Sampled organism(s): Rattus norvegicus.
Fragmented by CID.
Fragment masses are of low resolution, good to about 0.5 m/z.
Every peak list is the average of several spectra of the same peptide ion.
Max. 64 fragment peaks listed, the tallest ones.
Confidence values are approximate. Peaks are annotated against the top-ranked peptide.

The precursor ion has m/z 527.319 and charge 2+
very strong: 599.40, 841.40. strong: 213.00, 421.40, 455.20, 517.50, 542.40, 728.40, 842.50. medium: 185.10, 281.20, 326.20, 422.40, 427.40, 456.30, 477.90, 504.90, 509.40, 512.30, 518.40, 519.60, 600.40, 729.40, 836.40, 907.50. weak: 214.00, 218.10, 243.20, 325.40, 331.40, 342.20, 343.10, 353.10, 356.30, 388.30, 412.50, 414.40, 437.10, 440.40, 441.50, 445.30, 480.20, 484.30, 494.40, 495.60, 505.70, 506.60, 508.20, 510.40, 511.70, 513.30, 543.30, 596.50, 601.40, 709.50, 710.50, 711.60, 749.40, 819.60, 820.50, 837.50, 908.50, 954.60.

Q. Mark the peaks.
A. 218.10: y2 +AK, 542.40: y6, 599.40: y7 +G, 728.40: y8 +E, 841.40: y9 +L, 421.40: y9++, 954.60: y10 +L, 477.90: y10++, 213.00: b2 +VL, 326.20: b3 +L, 455.20: b4 +E, 512.30: b5 +G, 836.40: b9, 907.50: b10 +A, 710.50: y8-H2O, 185.10: a2, 484.30: a5, 456.30: b4 13C, 513.30: b5 13C, 543.30: y6 13C, 600.40: y7 13C, 711.60: y8-H2O 13C, 729.40: y8 13C, 837.50: b9 13C, 842.50: y9 13C, 908.50: b10 13C

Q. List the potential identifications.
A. {"VLLEGPGGLAK": 0.99}

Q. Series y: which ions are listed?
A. y2, y6, y7, y8, y9 and y10.

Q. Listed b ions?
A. b2, b3, b4, b5, b9 and b10.